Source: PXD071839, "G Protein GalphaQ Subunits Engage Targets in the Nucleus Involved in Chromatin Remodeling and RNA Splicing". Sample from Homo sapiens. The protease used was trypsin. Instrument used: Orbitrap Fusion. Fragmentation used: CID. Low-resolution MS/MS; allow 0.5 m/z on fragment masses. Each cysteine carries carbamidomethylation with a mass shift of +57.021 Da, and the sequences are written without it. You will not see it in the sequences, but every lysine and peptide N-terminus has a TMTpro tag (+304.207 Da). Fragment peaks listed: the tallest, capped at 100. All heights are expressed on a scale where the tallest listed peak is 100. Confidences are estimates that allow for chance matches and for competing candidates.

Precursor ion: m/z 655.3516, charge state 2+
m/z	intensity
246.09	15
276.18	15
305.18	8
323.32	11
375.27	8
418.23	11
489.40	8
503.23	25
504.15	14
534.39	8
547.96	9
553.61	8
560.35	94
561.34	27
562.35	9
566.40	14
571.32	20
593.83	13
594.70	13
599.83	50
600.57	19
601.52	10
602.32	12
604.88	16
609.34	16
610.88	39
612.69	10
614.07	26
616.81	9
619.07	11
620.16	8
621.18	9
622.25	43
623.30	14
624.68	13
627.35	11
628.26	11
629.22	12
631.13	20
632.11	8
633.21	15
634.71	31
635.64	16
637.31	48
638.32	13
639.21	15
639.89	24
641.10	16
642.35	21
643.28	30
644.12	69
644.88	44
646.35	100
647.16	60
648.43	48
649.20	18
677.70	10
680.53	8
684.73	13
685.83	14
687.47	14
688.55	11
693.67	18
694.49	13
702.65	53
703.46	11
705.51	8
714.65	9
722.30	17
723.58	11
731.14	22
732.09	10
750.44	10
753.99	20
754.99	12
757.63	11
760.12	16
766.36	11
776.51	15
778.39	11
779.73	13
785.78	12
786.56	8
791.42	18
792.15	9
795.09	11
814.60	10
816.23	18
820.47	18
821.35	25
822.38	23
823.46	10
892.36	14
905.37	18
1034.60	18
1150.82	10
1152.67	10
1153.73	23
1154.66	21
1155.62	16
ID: LAASEEETR - near certain, 98%
Modifications: only the fixed ones
Elemental formula: C48[13C]7H93N13[15N]2O21
Precursor mass error: +3.1 ppm
Matched intensity: 19%
Bond coverage: 6 of 8
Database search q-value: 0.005
Source protein: Centrosomal protein of 131 kDa (CEP131, Q9UPN4)
Labelled peaks: 276.18: y2 | 418.23: b1 | 489.40: b2 | 534.39: y4 | 560.35: b3 | 561.34: b3 isotope | 646.35: parent-H2O²⁺ | 750.44: y6 | 776.51: b5 | 821.35: y7 | 892.36: y8 | 905.37: b6 | 1034.60: b7